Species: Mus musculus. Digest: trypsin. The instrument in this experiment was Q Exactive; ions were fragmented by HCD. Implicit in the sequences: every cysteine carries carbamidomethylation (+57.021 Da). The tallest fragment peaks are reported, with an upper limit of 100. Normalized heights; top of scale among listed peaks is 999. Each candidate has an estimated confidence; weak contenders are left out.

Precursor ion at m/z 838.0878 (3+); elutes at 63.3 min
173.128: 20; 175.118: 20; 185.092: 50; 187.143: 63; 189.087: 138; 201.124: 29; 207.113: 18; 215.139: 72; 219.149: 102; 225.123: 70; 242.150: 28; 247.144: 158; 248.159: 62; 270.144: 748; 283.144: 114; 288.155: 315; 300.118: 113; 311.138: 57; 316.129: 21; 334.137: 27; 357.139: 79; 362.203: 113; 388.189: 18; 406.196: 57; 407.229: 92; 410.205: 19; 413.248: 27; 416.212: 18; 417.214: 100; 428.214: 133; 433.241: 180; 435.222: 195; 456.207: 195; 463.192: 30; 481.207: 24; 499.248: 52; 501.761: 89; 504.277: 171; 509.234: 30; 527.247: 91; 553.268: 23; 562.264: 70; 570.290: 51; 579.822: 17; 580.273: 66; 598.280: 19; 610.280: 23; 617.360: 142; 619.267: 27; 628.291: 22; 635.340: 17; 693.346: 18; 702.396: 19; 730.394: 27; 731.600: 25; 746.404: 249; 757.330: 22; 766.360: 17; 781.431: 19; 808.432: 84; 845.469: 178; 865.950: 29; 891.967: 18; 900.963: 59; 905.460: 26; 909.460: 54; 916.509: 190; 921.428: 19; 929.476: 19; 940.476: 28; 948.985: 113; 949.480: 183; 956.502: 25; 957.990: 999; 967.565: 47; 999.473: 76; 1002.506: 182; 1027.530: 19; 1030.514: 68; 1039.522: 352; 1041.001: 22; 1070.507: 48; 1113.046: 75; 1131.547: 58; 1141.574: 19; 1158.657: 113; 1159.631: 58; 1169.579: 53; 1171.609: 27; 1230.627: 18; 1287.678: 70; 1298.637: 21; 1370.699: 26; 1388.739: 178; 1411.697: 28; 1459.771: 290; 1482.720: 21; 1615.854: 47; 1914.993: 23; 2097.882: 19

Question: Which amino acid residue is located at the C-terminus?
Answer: It is lysine (K).

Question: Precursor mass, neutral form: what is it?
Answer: From (m/z − 1.00728) × 3 we get 2511.242 Da.

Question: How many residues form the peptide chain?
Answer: 23 residues in total.

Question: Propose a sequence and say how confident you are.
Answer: STVFYPSDGVATEK(+114.04)AVELAANTK
P(correct): 99%

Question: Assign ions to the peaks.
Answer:
248.159 → y2
362.203 → y3
433.241 → y4
504.277 → y5
617.360 → y6
746.404 → y7
845.469 → y8
916.509 → y9
1158.657 → y10
579.822 → y10++
1287.678 → y11
1388.739 → y12
1459.771 → y13
730.394 → y13++
1615.854 → y15
808.432 → y15++
865.950 → y16++
909.460 → y17++
1914.993 → y18
957.990 → y18++
1039.522 → y19++
1113.046 → y20++
189.087 → b2
288.155 → b3
435.222 → b4
598.280 → b5
416.212 → y4-NH3
635.340 → y11-H2O++
900.963 → y17-NH3++
948.985 → y18-H2O++
949.480 → y18-NH3++
1030.514 → y19-H2O++
270.144 → b3-H2O
417.214 → b4-H2O
580.273 → b5-H2O
407.229 → a4
570.290 → a5
173.128 → TV-CO internal
185.092 → PS internal
201.124 → TV internal
219.149 → VF-CO internal
247.144 → VF internal
283.144 → FY-CO internal
300.118 → PSD internal
311.138 → FY internal
357.139 → PSDG internal
410.205 → VFY internal
413.248 → K(+114.04)AV internal
456.207 → PSDGV internal
527.247 → PSDGVA internal

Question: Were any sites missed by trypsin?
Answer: There are none.

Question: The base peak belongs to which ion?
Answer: The m/z 957.990 peak is y18++, meaning the last 18 residues (PSDGVATEKAVELAANTK), charge 2+.

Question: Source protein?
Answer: Transketolase (Tkt, P40142), residues 443 to 465.